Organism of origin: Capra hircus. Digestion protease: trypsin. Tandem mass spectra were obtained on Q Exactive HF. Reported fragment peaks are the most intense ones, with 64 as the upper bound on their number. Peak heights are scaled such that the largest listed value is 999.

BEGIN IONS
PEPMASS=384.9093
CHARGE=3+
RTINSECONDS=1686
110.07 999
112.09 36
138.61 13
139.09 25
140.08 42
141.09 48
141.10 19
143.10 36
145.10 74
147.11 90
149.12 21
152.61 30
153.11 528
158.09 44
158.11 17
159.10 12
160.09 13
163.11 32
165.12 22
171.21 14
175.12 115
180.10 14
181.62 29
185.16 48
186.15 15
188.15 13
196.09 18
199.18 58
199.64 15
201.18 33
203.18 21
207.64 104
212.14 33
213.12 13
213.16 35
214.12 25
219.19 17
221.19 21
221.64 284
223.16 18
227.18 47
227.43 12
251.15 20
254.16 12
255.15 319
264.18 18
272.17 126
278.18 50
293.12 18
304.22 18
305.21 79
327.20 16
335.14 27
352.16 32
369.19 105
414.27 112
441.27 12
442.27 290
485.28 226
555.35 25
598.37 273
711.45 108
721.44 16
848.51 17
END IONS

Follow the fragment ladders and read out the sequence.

Precursor: m/z 384.9093; charge: 3+; neutral mass: 1151.706 Da.

From a start of water plus a proton (19.018), the y ions read from the C-terminal end:
y1 175.12: +156.10 = R
y2 272.17: +97.05 = P
y4 485.28: +213.11 = maybe G + R, or N + V; order not shown
y5 598.37: +113.09 = L/I
y6 711.45: +113.08 = L/I
Final y -> MH+: 441.26 = H with the terminal +304.21

The b series is read from the N-terminus and starts from a proton (1.007):
b1 442.27: +441.26 = H with the terminal +304.21
b2 555.35: +113.08 = L/I

These singly charged ions give only part of the sequence: [iTRAQ8plex]-HLL{213.11}PR. Read L as L or I.

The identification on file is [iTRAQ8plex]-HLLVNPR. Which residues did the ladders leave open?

Gap 213.11 -> VN (213.111)
The whole peptide comes to 1151.708 Da, against 1151.706 measured.

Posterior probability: 90%
Interpreted peaks: immonium H 110.07 | immonium R-NH3 112.09 | y1-NH3 158.09 | y1 175.12 | internal LV-CO 185.16 | internal LL-CO 199.18 | internal LV 213.16 | internal VN 214.12 | b1++ 221.64 | internal LL 227.18 | y2-H2O 254.16 | y2-NH3 255.15 | y2 272.17 | b2++ 278.18 | internal LVN 327.20 | y3-NH3 369.19 | a1 414.27 | b1 442.27 | y4 485.28 | b2 555.35 | y5 598.37 | y6 711.45